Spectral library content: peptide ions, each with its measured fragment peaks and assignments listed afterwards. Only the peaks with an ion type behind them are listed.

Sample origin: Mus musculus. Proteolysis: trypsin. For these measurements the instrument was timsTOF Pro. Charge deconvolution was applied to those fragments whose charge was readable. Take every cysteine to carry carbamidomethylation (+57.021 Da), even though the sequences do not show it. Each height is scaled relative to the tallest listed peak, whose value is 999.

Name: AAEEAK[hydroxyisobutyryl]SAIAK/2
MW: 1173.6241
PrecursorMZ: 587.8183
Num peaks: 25
259.0932 12 int EE
272.1236 23 b3
330.1292 12 int AEE
331.2325 21 y3
401.1663 37 b4
402.2701 33 y4
444.2067 12 a5
472.2041 45 b5
489.3019 134 y5
668.3237 11 b6-H2O
686.3329 72 b6
703.4323 188 y6
773.3674 25 b7
774.4699 220 y7
826.3939 16 b8-H2O
844.4039 35 b8
885.4976 27 y8-H2O
903.5124 239 y8
939.4728 12 b9-H2O
957.4866 84 b9
1014.5436 107 y9-H2O
1028.5265 37 b10
1032.5540 318 y9
1103.5916 72 y10
1174.6293 999 p
How sure: fairly confident

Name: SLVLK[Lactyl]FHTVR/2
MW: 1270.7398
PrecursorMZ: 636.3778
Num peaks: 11
300.1884 30 b3
375.2370 34 y3
413.2794 18 b4
512.2942 69 y4
642.3384 12 y5-NH3
659.3630 223 y5
859.4784 142 y6
897.5173 41 b7
972.5627 231 y7
1071.6315 218 y8
1271.7485 999 p
How sure: fairly confident